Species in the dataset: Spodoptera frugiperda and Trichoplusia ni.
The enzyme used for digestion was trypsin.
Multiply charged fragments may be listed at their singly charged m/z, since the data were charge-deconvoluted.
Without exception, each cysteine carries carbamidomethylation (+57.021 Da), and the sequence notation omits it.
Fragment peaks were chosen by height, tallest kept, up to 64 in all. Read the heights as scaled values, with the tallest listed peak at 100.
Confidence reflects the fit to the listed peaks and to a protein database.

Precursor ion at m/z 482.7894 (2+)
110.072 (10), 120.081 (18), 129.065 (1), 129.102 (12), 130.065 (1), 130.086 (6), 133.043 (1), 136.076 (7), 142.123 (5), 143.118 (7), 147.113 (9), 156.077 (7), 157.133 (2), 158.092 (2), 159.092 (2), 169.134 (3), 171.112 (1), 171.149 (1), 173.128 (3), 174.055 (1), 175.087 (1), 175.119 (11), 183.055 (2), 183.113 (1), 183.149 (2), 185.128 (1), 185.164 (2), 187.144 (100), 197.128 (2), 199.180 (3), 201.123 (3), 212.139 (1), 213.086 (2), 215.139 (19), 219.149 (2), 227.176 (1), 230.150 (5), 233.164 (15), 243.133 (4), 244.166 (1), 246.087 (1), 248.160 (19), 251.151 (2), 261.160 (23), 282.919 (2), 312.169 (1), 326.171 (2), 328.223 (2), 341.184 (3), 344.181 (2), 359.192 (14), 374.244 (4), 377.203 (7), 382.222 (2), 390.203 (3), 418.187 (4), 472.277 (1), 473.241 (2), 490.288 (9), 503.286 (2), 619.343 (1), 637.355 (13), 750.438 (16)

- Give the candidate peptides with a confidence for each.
  1) TIIFIETK, 99%

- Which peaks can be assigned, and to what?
  * 120.081 = imm(F)
* 129.102 = y_1-H2O
* 130.086 = y_1-NH3
* 147.113 = y_1
* 187.144 = a_2
* 197.128 = b_2-H2O
* 199.180 = int(II-CO)
* 215.139 = b_2
* 227.176 = int(II)
* 230.150 = y_2-H2O
* 233.164 = int(IF-CO)
* 243.133 = int(IE)
* 248.160 = y_2
* 261.160 = int(IF)
* 326.171 = int(IET-H2O)
* 328.223 = b_3
* 344.181 = int(IET)
* 359.192 = y_3-H2O
* 374.244 = int(IIF)
* 377.203 = y_3
* 390.203 = int(FIE)
* 472.277 = y_4-H2O
* 490.288 = y_4
* 503.286 = int(IFIE)
* 619.343 = y_5-H2O
* 637.355 = y_5
* 750.438 = y_6